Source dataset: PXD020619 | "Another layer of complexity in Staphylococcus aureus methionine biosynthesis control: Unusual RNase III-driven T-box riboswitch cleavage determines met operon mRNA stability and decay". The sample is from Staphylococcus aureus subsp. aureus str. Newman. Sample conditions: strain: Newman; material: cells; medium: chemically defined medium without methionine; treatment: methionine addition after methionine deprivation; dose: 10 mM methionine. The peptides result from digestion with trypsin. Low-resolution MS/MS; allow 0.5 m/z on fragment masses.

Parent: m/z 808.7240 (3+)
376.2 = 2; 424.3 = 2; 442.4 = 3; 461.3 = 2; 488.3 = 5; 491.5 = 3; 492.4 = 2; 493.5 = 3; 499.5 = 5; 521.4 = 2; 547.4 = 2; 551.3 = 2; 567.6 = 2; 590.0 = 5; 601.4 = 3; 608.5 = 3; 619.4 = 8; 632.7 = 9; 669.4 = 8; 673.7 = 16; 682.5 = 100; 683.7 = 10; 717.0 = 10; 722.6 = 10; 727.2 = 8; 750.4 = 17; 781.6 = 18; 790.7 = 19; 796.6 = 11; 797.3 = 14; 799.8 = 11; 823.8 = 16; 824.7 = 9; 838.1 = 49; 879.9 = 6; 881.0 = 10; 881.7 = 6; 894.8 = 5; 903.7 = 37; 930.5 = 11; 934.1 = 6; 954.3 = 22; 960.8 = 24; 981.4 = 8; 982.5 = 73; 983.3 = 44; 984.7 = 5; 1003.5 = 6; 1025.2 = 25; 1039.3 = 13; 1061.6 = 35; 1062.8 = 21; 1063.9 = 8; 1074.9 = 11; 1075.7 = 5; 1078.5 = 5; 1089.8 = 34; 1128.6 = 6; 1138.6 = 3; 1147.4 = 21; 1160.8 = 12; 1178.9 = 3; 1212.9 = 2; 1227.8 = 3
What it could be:
  NAK[Label:13C(6)15N(2)]ETEDGQFK[Label:13C(6)15N(2)]VPTIMNEEDL (very high)
Mods: a heavy SILAC label on K3 and a heavy SILAC label on K11 | Elemental formula: C90[13C]12H162N22[15N]4O39S | Monoisotopic mass: 2423.1497 Da | Mass error: +0.2 ppm | Matched intensity: 50% | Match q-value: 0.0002 | Organism: Staphylococcus aureus | Measured neutral mass: 2423.150 Da
Peak annotations: 376.2 = y3 | 491.5 = b9^2 | 601.4 = y5-18 | 619.4 = y5 | 673.7 = b12-18^2 | 682.5 = b12^2 | 750.4 = y6 | 781.6 = b14^2 | 796.6 = b7 | 838.1 = b15^2 | 903.7 = b16^2 | 960.8 = b17^2 | 981.4 = b9 | 1025.2 = b18^2 | 1061.6 = y9 | 1089.8 = b19^2 | 1128.6 = b10 | 1147.4 = b20^2 | 1160.8 = y10